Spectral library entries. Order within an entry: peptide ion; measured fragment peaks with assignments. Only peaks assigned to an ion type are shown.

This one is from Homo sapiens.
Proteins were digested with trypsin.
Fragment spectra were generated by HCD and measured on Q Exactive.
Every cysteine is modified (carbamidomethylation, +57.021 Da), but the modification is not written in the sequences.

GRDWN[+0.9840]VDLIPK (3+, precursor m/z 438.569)
[957.45, 2%] "b(8)"
[844.36, 2%] "b(7)"
[729.34, 2%] "b(6)"
[630.26, 30%] "b(5)"
[612.25, 3%] "b(5)-H2O"
[585.36, 25%] "y(5)"
[470.33, 2%] "y(4)"
[357.25, 14%] "y(3)"
[329.16, 28%] "b(3)"
[315.64, 3%] "b(5)++"
[244.17, 100%] "y(2)"
[226.16, 13%] "y(2)-H2O"
[214.13, 8%] "b(2)"
[197.10, 9%] "b(2)-NH3"
[159.09, 19%] "immonium W"
[147.11, 20%] "y(1)"
[130.09, 8%] "y(1)-NH3"
[129.10, 28%] "y(1)-H2O"
Estimated confidence: 99%